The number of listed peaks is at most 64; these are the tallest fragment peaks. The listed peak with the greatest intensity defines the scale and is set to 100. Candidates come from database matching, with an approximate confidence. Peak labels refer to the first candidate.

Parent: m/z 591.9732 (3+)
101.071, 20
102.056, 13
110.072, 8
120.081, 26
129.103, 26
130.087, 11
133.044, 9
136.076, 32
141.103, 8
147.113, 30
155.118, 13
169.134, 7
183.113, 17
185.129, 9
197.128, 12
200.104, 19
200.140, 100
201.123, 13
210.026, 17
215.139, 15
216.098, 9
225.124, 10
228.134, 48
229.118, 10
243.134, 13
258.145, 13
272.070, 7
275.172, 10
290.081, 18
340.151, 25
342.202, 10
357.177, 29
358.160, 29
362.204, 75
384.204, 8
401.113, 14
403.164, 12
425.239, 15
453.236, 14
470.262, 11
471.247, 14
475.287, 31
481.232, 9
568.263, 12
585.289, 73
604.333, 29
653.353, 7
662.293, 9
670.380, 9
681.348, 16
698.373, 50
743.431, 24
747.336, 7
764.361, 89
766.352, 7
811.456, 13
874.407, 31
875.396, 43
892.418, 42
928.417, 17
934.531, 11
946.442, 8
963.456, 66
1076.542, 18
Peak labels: 147.11 [y1 +K] | 275.17 [y2 +Q] | 362.20 [y3 +S] | 475.29 [y4 +I] | 604.33 [y5 +E] | 764.36 [y6 +C(cam)] | 892.42 [y7 +Q] | 963.46 [y8 +A] | 1076.54 [y9 +L] | 228.13 [b2 +NI] | 357.18 [b3 +E] | 470.26 [b4 +L] | 585.29 [b5 +D] | 698.37 [b6 +I] | 811.46 [b7 +L] | 129.10 [y1-H2O] | 130.09 [y1-NH3] | 258.15 [y2-NH3] | 747.34 [y6-NH3] | 874.41 [y7-H2O] | 875.40 [y7-NH3] | 340.15 [b3-NH3] | 453.24 [b4-NH3] | 568.26 [b5-NH3] | 681.35 [b6-NH3] | 200.14 [a2] | 670.38 [a6] | 183.11 [int IS-H2O] | 185.13 [int LA] | 200.10 [int AQ] | 201.12 [int IS] | 215.14 [int IE-CO] | 216.10 [int SQ] | 225.12 [int IE-H2O] | 229.12 [int LD] | 243.13 [int IE] | 272.07 [int C(cam)E-H2O] | 290.08 [int C(cam)E] | 342.20 [int LDI] | 358.16 [int ELD] | 403.16 [int C(cam)EI] | 471.25 [int IELD] | 101.07 [imm. Q] | 102.06 [imm. E] | 133.04 [imm. C(cam)]
Best match: NIELDILAQC(cam)EISQK
Match confidence: 99%
Modifications: carbamidomethylation on C10; Molecular formula: C75H128N20O27S; Theoretical neutral mass: 1772.8979 Da; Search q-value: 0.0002; Taxon: Trypanosoma brucei; Observed mass: 1772.898 Da; Order taken from the database: N1-I2

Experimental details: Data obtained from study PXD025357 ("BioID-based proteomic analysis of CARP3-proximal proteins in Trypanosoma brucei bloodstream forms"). Sample from Trypanosoma brucei. Conditions of this sample: material: cells; time: bloodstream form. Digestion: trypsin. Instrument: Q Exactive. Fragment m/z values are singly charged equivalents where a charge could be assigned, and as recorded otherwise.